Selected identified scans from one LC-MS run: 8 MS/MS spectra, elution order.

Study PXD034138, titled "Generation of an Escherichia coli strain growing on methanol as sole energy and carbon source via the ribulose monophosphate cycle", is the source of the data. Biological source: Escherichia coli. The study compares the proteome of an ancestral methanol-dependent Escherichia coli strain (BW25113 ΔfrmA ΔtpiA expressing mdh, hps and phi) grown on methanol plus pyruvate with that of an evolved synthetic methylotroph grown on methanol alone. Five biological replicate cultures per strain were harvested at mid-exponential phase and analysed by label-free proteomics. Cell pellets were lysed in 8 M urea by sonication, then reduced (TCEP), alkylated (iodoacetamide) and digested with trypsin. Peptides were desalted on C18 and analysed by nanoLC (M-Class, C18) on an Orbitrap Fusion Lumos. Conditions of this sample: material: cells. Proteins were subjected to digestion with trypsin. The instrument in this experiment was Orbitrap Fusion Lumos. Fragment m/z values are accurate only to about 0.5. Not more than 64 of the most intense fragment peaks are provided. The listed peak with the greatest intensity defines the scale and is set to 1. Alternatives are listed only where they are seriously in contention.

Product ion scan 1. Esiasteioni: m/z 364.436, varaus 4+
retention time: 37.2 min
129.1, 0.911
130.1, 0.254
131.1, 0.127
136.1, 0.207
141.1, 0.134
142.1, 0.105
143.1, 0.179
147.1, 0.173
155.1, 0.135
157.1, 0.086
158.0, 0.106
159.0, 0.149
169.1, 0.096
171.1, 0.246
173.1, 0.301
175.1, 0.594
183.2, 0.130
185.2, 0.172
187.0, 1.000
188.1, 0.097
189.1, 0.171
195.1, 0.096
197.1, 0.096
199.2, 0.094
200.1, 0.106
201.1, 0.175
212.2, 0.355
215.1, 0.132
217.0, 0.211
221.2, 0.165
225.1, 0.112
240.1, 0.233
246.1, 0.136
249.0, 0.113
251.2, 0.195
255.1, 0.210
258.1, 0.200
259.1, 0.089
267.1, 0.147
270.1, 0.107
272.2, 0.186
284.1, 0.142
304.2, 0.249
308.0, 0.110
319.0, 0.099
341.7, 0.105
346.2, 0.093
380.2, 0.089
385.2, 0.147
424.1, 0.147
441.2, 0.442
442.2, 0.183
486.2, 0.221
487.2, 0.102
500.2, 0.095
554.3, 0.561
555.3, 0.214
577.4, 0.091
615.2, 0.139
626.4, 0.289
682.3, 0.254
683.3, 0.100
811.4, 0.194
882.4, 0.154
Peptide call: TDVAGEAEKLHER, near certain, 99%
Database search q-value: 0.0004; Protein match: Zinc chaperone YjiA (yjiA, P24203)
Annotated peaks: 157.1 (y1-H2O), 158.0 (y1-NH3), 175.1 (y1), 189.1 (a2), 217.0 (b2), 304.2 (y2), 341.7 (y5^2), 424.1 (y3-NH3), 441.2 (y3), 442.2 (y3+i), 554.3 (y4), 555.3 (y4+i), 682.3 (y5), 683.3 (y5+i), 811.4 (y6), 882.4 (y7)

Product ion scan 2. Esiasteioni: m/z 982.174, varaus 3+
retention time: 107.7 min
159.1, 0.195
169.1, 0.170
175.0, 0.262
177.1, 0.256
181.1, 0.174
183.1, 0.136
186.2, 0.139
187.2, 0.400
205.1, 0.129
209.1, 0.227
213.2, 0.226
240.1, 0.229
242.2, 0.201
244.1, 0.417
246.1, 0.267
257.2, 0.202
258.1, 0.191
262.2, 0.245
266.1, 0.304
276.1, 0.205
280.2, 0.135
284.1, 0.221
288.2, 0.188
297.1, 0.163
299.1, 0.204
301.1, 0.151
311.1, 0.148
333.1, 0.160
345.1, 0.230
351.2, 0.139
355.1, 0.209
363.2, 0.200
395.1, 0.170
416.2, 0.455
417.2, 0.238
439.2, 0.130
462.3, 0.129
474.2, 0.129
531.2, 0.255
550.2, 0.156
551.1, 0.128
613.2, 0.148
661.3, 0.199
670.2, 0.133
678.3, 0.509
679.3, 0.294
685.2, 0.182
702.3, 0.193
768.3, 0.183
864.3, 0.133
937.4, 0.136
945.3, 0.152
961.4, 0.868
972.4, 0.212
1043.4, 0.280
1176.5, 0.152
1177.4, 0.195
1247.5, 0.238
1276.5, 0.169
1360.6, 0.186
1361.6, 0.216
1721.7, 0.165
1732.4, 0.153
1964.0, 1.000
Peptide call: GEGFQQAVAAHKFNVLASQPADFDRIK, very likely, 90%
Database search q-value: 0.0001; Protein match: Ribose import binding protein RbsB (rbsB, P02925)
Annotated peaks: 159.1 (a2), 169.1 (b2-H2O), 187.2 (b2 or b4-H2O^2), 242.2 (y2-H2O), 244.1 (b3), 266.1 (y4^2), 416.2 (y3), 531.2 (y4), 661.3 (y5-NH3), 678.3 (y5), 679.3 (y5+i), 864.3 (y7), 961.4 (y8), 1176.5 (y10), 1247.5 (y11), 1360.6 (y12)

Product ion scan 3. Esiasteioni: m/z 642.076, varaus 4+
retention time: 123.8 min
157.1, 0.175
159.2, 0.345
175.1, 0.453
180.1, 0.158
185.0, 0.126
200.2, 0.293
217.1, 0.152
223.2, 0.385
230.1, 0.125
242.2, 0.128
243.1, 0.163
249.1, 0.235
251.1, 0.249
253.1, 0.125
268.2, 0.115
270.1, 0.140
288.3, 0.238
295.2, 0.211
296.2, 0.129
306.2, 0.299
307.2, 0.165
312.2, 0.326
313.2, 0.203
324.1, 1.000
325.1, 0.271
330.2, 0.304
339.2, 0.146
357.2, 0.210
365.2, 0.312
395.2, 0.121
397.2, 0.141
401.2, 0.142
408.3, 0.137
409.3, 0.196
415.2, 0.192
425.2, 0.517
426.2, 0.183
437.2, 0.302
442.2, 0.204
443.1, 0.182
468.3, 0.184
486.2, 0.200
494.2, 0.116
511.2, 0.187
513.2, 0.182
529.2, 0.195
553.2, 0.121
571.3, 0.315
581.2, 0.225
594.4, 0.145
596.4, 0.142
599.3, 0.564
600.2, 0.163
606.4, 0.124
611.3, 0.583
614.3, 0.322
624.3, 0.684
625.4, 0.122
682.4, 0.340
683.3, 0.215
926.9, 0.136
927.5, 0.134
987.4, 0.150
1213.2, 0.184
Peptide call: ADHIYLATDLDREGEAIAWHLR, near certain, 99%
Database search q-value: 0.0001; Protein match: DNA topoisomerase 1 (topA, P06612)
Annotated peaks: 157.1 (y1-H2O), 159.2 (imm. W), 175.1 (y1), 270.1 (y2-H2O), 288.3 (y2), 306.2 (y4^2 or b3-H2O), 324.1 (b3), 357.2 (b6^2), 425.2 (y3), 426.2 (y3+i), 437.2 (b4), 611.3 (y4), 682.4 (y5), 926.9 (y16^2)

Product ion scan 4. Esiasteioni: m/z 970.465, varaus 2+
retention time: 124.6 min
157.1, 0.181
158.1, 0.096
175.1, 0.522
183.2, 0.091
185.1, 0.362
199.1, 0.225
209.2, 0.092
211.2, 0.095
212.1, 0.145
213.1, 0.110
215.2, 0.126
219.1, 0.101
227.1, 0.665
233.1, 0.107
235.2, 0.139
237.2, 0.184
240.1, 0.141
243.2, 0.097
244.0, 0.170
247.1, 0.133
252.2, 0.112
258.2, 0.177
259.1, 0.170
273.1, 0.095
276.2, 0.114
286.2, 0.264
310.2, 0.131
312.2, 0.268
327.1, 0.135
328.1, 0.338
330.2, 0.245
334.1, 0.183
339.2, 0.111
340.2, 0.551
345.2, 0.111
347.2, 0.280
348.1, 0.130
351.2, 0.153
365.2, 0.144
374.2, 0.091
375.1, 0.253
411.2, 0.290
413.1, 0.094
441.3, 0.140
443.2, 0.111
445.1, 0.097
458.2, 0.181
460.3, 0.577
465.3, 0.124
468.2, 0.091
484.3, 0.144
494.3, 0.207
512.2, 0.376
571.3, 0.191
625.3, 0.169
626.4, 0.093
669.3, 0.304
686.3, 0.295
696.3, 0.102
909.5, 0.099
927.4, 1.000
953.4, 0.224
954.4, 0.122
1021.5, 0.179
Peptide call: MDQTYSLESFLNHVQK, very likely, 90%
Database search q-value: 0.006; Protein match: NADP-specific glutamate dehydrogenase (gdhA, P00370)
Annotated peaks: 219.1 (a2), 247.1 (b2), 258.2 (y2-NH3), 347.2 (a3), 374.2 (y3), 375.1 (b3), 458.2 (b4-H2O), 494.3 (y4-NH3), 625.3 (y5)

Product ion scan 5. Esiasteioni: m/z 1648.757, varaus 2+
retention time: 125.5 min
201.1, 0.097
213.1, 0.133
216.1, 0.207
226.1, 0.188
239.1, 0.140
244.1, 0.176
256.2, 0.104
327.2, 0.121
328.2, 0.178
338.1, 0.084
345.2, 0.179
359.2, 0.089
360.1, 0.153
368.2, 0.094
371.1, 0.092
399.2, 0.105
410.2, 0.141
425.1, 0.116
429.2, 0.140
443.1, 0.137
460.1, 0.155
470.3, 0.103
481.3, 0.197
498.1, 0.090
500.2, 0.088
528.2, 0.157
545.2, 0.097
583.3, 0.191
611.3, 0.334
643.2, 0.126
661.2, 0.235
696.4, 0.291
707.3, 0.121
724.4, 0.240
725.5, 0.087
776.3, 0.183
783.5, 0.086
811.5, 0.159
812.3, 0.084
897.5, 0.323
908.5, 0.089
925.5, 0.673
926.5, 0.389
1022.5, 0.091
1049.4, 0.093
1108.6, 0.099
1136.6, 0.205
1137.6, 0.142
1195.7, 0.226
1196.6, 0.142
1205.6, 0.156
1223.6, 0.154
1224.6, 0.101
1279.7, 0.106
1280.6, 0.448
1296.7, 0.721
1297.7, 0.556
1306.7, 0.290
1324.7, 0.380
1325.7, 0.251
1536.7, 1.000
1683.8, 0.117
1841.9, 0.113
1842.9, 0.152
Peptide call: VRELLLSNPNSTPDFSVDDSEGVAETNEDF, very likely, 90%
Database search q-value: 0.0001; Protein match: Protein RecA (recA, P0A7G8)
Annotated peaks: 239.1 (b2-NH3), 256.2 (b2), 368.2 (b3-NH3), 410.2 (y3), 470.3 (a4), 481.3 (b4-NH3), 498.1 (b4), 583.3 (a5), 611.3 (b5), 696.4 (a6), 707.3 (b6-NH3), 724.4 (b6), 725.5 (b6+i), 783.5 (a7), 811.5 (b7), 812.3 (b7+i), 897.5 (a8), 908.5 (b8-NH3), 925.5 (b8), 926.5 (b8+i), 1022.5 (b9), 1108.6 (a10), 1136.6 (b10), 1137.6 (b10+i), 1195.7 (a11), 1205.6 (b11-H2O), 1223.6 (b11), 1224.6 (b11+i), 1296.7 (a12), 1306.7 (b12-H2O), 1324.7 (b12), 1325.7 (b12+i), 1536.7 (b14), 1683.8 (b15), 1841.9 (a17)

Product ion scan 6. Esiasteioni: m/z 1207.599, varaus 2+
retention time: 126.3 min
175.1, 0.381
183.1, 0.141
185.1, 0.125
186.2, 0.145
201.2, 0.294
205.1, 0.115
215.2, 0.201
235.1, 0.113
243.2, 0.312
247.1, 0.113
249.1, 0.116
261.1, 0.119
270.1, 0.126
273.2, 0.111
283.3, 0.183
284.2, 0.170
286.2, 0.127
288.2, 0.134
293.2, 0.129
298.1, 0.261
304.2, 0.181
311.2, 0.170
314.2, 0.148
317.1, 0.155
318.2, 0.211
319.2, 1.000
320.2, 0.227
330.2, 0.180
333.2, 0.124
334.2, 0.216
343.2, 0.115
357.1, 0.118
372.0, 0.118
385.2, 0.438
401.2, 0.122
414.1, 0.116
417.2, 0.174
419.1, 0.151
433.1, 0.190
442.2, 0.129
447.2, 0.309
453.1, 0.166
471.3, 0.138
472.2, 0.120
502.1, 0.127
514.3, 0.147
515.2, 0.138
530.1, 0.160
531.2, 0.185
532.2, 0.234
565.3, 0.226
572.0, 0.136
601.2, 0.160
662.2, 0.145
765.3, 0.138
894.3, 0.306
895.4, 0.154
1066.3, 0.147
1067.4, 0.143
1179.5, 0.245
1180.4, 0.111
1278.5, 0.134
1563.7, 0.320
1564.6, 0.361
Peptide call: LEFGLYKGEVVLGDEFSPDGSR, near certain, 99%
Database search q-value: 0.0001; Protein match: Phosphoribosylaminoimidazole-succinocarboxamide synthase (purC, P0A7D9)
Annotated peaks: 175.1 (y1), 215.2 (a2), 243.2 (b2), 319.2 (y3), 419.1 (a4), 447.2 (b4), 514.3 (y5-NH3), 531.2 (y5), 532.2 (a5), 601.2 (y6-NH3), 765.3 (y7), 894.3 (y8), 895.4 (y8+i), 1066.3 (y10), 1179.5 (y11), 1180.4 (y11+i), 1278.5 (y12), 1563.7 (y15), 1564.6 (y15+i)

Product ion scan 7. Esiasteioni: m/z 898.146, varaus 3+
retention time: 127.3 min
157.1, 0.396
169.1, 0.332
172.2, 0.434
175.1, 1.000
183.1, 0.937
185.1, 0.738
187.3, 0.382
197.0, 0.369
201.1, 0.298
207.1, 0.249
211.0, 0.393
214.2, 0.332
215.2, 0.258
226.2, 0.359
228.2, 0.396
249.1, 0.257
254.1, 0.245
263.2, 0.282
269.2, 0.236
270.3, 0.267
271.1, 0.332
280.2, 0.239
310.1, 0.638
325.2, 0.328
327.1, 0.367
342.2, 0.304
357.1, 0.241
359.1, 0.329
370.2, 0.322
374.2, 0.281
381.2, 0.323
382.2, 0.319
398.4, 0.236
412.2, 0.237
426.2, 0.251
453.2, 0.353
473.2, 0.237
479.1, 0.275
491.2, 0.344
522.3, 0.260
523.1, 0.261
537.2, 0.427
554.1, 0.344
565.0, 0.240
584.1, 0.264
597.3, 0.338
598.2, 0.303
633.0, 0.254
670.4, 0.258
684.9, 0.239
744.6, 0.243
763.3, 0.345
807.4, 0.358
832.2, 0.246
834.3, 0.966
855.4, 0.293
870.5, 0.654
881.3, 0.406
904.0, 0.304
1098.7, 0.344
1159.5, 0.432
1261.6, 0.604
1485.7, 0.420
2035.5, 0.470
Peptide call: VKNGENALAFYSHYYQPLPLVLR, very likely, 90%
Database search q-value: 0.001; Protein match: Bifunctional aspartokinase/homoserine dehydrogenase 1 (thrA, P00561)
Annotated peaks: 157.1 (y1-H2O), 175.1 (y1), 228.2 (b2), 270.3 (y2-H2O), 325.2 (b3-NH3), 342.2 (b3), 357.1 (b7^2), 381.2 (b4-H2O), 523.1 (b10^2), 597.3 (y5), 807.4 (y7), 870.5 (b15-H2O^2), 1098.7 (y9), 1261.6 (y10), 1485.7 (y12)

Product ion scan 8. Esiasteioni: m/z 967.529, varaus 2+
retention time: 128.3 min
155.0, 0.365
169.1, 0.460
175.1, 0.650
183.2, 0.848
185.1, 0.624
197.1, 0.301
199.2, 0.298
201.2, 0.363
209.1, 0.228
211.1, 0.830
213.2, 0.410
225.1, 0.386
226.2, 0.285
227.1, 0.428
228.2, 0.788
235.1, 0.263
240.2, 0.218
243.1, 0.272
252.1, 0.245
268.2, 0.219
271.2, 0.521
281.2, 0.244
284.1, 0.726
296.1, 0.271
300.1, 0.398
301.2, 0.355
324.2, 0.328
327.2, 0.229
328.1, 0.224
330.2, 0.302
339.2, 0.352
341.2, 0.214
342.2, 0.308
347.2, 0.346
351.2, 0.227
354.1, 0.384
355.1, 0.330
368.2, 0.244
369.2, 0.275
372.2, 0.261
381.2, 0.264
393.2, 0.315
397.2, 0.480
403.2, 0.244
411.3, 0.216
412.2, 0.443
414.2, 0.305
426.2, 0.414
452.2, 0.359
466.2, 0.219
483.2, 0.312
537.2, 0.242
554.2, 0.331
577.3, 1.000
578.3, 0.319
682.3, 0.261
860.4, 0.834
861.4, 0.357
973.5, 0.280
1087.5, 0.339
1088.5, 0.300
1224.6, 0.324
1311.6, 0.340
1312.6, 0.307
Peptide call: ADLPLLSHNLPADFAALR, near certain, 98%
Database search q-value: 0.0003; Protein match: Threonine synthase (thrC, P00934)
Annotated peaks: 169.1 (b2-H2O), 175.1 (y1), 300.1 (b3), 341.2 (y3-H2O), 369.2 (a4), 397.2 (b4), 412.2 (y4-H2O), 577.3 (y5), 578.3 (y5+i), 682.3 (a7), 860.4 (y8), 861.4 (y8+i), 973.5 (y9), 1087.5 (y10), 1224.6 (y11), 1311.6 (y12), 1312.6 (y12+i)